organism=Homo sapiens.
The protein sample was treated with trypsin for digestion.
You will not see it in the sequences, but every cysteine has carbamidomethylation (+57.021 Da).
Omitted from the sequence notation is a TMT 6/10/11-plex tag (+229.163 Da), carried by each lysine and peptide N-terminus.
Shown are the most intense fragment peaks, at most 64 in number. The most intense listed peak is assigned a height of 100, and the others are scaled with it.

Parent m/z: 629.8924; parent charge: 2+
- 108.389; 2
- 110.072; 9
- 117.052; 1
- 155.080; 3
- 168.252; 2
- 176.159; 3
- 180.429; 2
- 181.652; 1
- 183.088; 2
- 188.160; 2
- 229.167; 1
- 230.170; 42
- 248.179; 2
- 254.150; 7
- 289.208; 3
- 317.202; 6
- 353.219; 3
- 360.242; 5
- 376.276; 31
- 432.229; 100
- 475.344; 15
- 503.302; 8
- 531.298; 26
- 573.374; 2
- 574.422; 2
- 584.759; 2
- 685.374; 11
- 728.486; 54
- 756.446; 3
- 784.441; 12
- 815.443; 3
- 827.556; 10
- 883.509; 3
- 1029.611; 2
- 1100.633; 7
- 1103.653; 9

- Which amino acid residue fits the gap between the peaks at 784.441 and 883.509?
  For a gap of 99.068, the match is valine (V), with residue mass 99.068.

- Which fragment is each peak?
  * 155.080 = internal PG
* 230.170 = intact tag
* 254.150 = internal VPG
* 289.208 = a1
* 317.202 = b1
* 353.219 = internal VPGV
* 376.276 = y1
* 432.229 = b2
* 475.344 = y2
* 503.302 = a3
* 531.298 = b3
* 685.374 = b5
* 728.486 = y5
* 756.446 = a6
* 784.441 = b6
* 827.556 = y6
* 883.509 = b7

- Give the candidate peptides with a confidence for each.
  SDVPGVVK
Posterior probability: 0.99

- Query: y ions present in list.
  y1, y2, y5 and y6.